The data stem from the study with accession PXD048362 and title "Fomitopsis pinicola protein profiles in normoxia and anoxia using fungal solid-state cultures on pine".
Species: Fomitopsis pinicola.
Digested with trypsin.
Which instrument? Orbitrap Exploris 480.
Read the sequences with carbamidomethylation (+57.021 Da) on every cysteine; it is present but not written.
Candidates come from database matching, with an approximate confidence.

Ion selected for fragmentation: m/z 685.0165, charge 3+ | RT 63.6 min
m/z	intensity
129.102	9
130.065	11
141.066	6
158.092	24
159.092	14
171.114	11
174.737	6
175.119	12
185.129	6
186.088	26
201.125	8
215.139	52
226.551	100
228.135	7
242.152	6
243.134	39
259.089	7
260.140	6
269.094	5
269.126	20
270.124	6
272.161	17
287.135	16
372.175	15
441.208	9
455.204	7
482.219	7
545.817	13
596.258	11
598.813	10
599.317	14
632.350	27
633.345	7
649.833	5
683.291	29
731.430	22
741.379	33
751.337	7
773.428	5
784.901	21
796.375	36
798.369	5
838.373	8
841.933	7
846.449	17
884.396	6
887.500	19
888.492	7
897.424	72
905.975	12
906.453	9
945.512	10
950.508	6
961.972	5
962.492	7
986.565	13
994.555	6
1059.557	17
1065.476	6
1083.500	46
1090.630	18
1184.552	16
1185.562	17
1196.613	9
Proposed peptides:
* LEELSPSTHNVDVPNVFR | very strong
Modifications: none; Molecular formula: C90H141N25O30; Calculated mass: 2052.0276 Da; Error: +0.0 ppm; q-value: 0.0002; Source protein: Eukaryotic translation initiation factor 5A (FOMPIDRAFT_1051070, S8FKJ4); Order not shown by the fragments: L1-E2, P6-T8, P14-F17
Explained peaks:
129.102	9	unassigned
130.065	11	unassigned
141.066	6	unassigned
158.092	24	y1-NH3
159.092	14	unassigned
171.114	11	unassigned
174.737	6	unassigned
175.119	12	y1
185.129	6	unassigned
186.088	26	unassigned
201.125	8	unassigned
215.139	52	a2
226.551	100	unassigned
228.135	7	unassigned
242.152	6	unassigned
243.134	39	b2
259.089	7	unassigned
260.140	6	unassigned
269.094	5	unassigned
269.126	20	unassigned
270.124	6	unassigned
272.161	17	unassigned
287.135	16	unassigned
372.175	15	b3
441.208	9	unassigned
455.204	7	unassigned
482.219	7	unassigned
545.817	13	unassigned
596.258	11	unassigned
598.813	10	y10(2+)
599.317	14	y10(2+) M+1
632.350	27	y5
633.345	7	unassigned
649.833	5	unassigned
683.291	29	unassigned
731.430	22	y6
741.379	33	y13(2+)
751.337	7	unassigned
773.428	5	unassigned
784.901	21	y14(2+)
796.375	36	unassigned
798.369	5	unassigned
838.373	8	unassigned
841.933	7	unassigned
846.449	17	y7
884.396	6	unassigned
887.500	19	unassigned
888.492	7	unassigned
897.424	72	unassigned
905.975	12	unassigned
906.453	9	unassigned
945.512	10	y8
950.508	6	unassigned
961.972	5	y17-NH3(2+)
962.492	7	unassigned
986.565	13	unassigned
994.555	6	unassigned
1059.557	17	y9
1065.476	6	unassigned
1083.500	46	unassigned
1090.630	18	unassigned
1184.552	16	unassigned
1185.562	17	unassigned
1196.613	9	y10
Likely also present: NATWTLSNFCR [z=2] - b2 186.088, b3 287.135, y3 482.219, y4 596.258, y5 683.291, y6 796.375, y7 897.424, y8 1083.500, y9 1184.552